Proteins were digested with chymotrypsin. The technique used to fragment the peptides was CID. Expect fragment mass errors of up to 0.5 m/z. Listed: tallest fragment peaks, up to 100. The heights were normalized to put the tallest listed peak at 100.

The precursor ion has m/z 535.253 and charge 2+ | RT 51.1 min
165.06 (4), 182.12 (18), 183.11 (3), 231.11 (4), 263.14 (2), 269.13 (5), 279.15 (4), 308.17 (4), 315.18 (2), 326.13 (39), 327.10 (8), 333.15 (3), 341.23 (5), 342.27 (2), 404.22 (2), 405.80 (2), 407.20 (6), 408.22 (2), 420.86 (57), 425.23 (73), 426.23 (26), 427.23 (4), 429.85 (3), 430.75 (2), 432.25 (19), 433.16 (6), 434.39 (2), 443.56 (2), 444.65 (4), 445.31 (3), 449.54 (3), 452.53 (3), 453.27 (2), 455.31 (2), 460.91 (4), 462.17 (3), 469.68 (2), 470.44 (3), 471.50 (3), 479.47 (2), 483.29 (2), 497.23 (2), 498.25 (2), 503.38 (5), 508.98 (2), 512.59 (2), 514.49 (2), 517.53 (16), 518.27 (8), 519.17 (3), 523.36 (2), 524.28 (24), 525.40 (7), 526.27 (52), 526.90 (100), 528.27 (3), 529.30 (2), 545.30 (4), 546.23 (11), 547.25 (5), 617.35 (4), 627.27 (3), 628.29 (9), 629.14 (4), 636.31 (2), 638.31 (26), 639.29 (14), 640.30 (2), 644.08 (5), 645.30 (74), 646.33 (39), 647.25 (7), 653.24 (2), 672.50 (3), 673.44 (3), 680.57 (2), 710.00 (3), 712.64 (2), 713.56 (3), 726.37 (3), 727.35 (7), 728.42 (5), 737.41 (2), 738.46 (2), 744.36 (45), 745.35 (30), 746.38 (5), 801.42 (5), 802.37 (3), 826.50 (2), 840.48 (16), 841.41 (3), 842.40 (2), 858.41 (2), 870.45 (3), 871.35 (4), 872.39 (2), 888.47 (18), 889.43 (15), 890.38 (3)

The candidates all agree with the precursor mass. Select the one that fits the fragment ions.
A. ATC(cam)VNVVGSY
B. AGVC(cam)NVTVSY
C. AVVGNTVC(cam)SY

Answer: A

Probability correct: 99%
Peak labels:
- 182.12: y1
- 269.13: y2
- 308.17: y3-18
- 326.13: y3
- 333.15: b3
- 407.20: y4-18
- 425.23: y4
- 426.23: y4 13C
- 432.25: b4
- 433.16: b4 13C
- 518.27: a5
- 524.28: y5
- 525.40: y5 13C
- 526.27: precursor-18^2+
- 528.27: b5-18
- 546.23: b5
- 547.25: b5 13C
- 627.27: b6-18
- 628.29: b6-17
- 629.14: b6-17 13C
- 638.31: y6
- 639.29: y6 13C
- 645.30: b6
- 646.33: b6 13C
- 726.37: b7-18
- 727.35: b7-17
- 737.41: y7
- 744.36: b7
- 801.42: b8
- 870.45: b9-18
- 888.47: b9